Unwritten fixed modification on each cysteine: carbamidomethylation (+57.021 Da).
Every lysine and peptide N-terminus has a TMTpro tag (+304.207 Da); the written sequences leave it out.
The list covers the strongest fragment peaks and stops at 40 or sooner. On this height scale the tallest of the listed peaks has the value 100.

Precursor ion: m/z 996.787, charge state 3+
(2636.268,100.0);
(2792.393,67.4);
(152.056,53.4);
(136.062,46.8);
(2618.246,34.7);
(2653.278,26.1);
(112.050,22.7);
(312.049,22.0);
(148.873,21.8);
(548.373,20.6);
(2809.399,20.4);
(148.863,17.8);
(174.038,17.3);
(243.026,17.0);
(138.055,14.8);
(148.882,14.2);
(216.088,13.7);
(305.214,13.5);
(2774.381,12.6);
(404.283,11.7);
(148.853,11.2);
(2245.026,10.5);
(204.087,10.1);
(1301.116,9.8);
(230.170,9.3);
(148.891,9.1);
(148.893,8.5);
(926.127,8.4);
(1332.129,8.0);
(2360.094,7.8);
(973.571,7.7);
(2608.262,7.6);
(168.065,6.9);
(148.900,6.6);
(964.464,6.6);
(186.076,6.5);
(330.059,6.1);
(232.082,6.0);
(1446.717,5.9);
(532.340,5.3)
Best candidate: VQS(ph)QEETRSDEEDRAS(ph)EPK (more likely than not) or VQSQEETRS(ph)DEEDRAS(ph)EPK (less likely) or VQSQEET(ph)RSDEEDRAS(ph)EPK (less likely)
Positional isomers that this scan does not fully resolve.
From protein: Zinc finger CCCH domain-containing protein 18 (Zc3h18, Q0P678)
Organism: Mus musculus
Neutral mass: 2987.339 Da
Marked peaks (best match):
(2636.268,100.0) "unassigned";
(2792.393,67.4) "unassigned";
(152.056,53.4) "unassigned";
(136.062,46.8) "unassigned";
(2618.246,34.7) "unassigned";
(2653.278,26.1) "unassigned";
(112.050,22.7) "unassigned";
(312.049,22.0) "unassigned";
(148.873,21.8) "unassigned";
(548.373,20.6) "y2";
(2809.399,20.4) "unassigned";
(148.863,17.8) "unassigned";
(174.038,17.3) "unassigned";
(243.026,17.0) "unassigned";
(138.055,14.8) "unassigned";
(148.882,14.2) "unassigned";
(216.088,13.7) "unassigned";
(305.214,13.5) "cleaved tag";
(2774.381,12.6) "unassigned";
(404.283,11.7) "b1";
(148.853,11.2) "unassigned";
(2245.026,10.5) "unassigned";
(204.087,10.1) "unassigned";
(1301.116,9.8) "unassigned";
(230.170,9.3) "unassigned";
(148.891,9.1) "unassigned";
(148.893,8.5) "unassigned";
(926.127,8.4) "unassigned";
(1332.129,8.0) "unassigned";
(2360.094,7.8) "unassigned";
(973.571,7.7) "y6-H3PO4";
(2608.262,7.6) "unassigned";
(168.065,6.9) "unassigned";
(148.900,6.6) "unassigned";
(964.464,6.6) "unassigned";
(186.076,6.5) "unassigned";
(330.059,6.1) "unassigned";
(232.082,6.0) "unassigned";
(1446.717,5.9) "b10-H3PO4";
(532.340,5.3) "b2"

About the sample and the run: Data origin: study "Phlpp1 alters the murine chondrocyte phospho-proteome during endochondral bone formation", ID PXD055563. organism=Mus musculus. The sample: material: chondrocytes; extract: phosphopeptide enriched (Fe-NTA); fraction: 06. The digestion used trypsin. Source instrument: Orbitrap Fusion Lumos.